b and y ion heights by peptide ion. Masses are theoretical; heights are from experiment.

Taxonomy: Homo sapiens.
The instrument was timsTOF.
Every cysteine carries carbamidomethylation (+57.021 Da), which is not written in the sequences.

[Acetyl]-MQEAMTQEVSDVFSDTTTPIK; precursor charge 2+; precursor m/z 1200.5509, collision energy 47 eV
302.117:68 <b2>
357.250:100 <y3>
431.159:46 <b3>
458.297:53 <y4>
502.197:48 <b4>
559.345:33 <y5>
633.237:73 <b5>
734.285:55 <b6>
775.420:50 <y7>
862.343:53 <b7>
862.452:38 <y8>
991.386:46 <b8>
1009.520:86 <y9>
1090.454:44 <b9>
1177.486:28 <b10>
1223.615:31 <y11>
1292.513:46 <b11>
1310.647:25 <y12>
1391.582:21 <b12>
1409.716:43 <y13>
1538.650:20 <b13>
1538.758:25 <y14>
1625.682:53 <b14>

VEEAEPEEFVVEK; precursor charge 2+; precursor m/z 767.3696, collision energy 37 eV
229.118:87 <b2>
375.224:38 <y3>
429.198:50 <b4>
474.292:93 <y4>
558.241:42 <b5>
750.403:85 <y6>
976.499:52 <y8>
1060.447:38 <b9>
1105.541:52 <y9>
1159.515:76 <b10>
1176.578:100 <y10>

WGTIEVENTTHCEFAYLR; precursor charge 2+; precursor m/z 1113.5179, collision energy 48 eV
288.203:100 <y2>
345.156:64 <b3>
669.372:55 <y5>
929.436:28 <b8>
1095.504:38 <y8>
1131.532:41 <b10>
1268.591:36 <b11>
1540.685:30 <y12>

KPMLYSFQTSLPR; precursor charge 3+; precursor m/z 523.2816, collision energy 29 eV
272.172:45 <y2>
351.201:61 <y6(2+)>
357.195:21 <b3>
470.280:50 <b4>
472.288:96 <y4>
573.336:74 <y5>
633.343:29 <b5>
701.394:60 <y6>
720.371:89 <y12(2+)>
720.375:21 <b6>
848.462:31 <y7>
867.443:46 <b7>
935.495:100 <y8>
995.502:60 <b8>
1098.558:19 <y9>

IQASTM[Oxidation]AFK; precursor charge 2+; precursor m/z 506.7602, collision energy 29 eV
242.150:7 <b2>
294.181:8 <y2>
313.187:9 <b3>
365.218:10 <y3>
501.267:2 <b5>
512.254:4 <y4>
613.301:13 <y5>
648.302:5 <b6>
700.333:26 <y6>
719.339:7 <b7>
771.371:100 <y7>
866.408:6 <b8>
899.429:22 <y8>

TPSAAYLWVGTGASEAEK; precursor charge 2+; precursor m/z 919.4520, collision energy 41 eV
276.155:20 <y2>
286.140:20 <b3>
347.193:24 <y3>
357.177:22 <b4>
428.214:43 <b5>
476.235:10 <y4>
563.267:18 <y5>
591.277:50 <b6>
634.304:17 <y6>
691.326:18 <y7>
704.361:100 <b7>
792.373:14 <y8>
849.395:51 <y9>
890.441:57 <b8>
948.463:43 <y10>
989.509:34 <b9>
1046.531:14 <b10>
1134.543:43 <y11>
1147.578:12 <b11>
1247.627:43 <y12>
1275.637:10 <b13>
1410.690:21 <y13>
1481.727:9 <y14>
1491.711:17 <b15>
1552.764:7 <y15>
1639.796:7 <y16>

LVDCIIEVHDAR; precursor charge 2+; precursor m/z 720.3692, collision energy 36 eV
246.156:67 <y2>
488.217:100 <b4>
498.242:42 <y4>
597.310:58 <y5>
601.301:78 <b5>
714.385:29 <b6>
726.353:42 <y6>
839.437:45 <y7>
843.428:33 <b7>
942.496:44 <b8>
1079.555:35 <b9>
1112.552:40 <y9>
1227.579:38 <y10>

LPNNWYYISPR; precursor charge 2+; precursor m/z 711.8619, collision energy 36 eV
439.230:71 <b4>
472.288:51 <y4>
625.309:82 <b5>
635.351:42 <y5>
788.373:37 <b6>
798.414:91 <y6>
951.436:100 <b7>
984.494:38 <y7>
1064.520:51 <b8>
1098.537:65 <y8>
1212.580:70 <y9>
1309.632:43 <y10>

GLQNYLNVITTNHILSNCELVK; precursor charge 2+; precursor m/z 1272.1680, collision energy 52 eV
299.171:100 <b3>
648.339:75 <y5>
689.362:56 <b6>
902.473:42 <b8>
962.498:28 <y8>
1015.557:44 <b9>
1641.863:47 <y14>